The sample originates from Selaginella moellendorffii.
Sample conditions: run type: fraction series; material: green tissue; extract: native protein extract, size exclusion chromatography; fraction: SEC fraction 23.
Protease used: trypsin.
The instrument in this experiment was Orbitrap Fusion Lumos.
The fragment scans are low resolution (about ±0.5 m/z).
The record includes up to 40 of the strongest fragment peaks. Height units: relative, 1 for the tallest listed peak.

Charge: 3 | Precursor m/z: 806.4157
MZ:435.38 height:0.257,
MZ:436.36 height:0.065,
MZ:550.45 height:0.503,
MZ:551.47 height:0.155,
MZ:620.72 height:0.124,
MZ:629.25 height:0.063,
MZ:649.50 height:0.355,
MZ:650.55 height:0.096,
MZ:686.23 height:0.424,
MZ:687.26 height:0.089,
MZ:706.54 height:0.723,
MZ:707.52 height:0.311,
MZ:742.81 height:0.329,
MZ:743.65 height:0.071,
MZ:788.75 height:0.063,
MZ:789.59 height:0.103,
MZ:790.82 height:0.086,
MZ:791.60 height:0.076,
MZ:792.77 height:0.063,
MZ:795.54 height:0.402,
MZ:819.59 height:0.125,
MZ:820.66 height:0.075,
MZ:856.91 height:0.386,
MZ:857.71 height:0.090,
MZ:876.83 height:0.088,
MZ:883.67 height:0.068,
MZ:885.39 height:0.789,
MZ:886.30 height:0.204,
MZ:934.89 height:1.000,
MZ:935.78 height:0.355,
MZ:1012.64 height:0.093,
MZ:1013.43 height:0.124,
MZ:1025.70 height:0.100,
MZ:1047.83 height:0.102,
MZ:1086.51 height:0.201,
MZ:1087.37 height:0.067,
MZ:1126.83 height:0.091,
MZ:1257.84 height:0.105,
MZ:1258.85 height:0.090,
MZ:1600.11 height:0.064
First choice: VFFPYTQAATMLLDLGVDPYR (0.99)
Mods: none
Chemical formula: C114H169N25O31S
Calculated mass: 2416.2137 Da
Matched intensity: 77%
Backbone bonds with an ion: 13 of 20
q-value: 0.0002
Species: Selaginella moellendorffii
Observed mass: 2416.225 Da
Order not fixed by the main ion series: V1-F2, P4-Q7, P19-R21
Labelled peaks: 435.38 y3+, 550.45 y4+, 649.50 y5+, 706.54 y6+, 819.59 y7+, 1047.83 y9+, 1012.64 y18++, 1086.51 y19++, 883.67 b7+, 1025.70 b9+, 1126.83 b10+, 1257.84 b11+, 686.23 b12++, 742.81 b13++, 856.91 b15++, 885.39 b16++, 934.89 b17++, 620.72 b11-H2O++, 436.36 y3+ M+1, 551.47 y4+ M+1, 650.55 y5+ M+1, 707.52 y6+ M+1, 820.66 y7+ M+1, 1258.85 b11+ M+1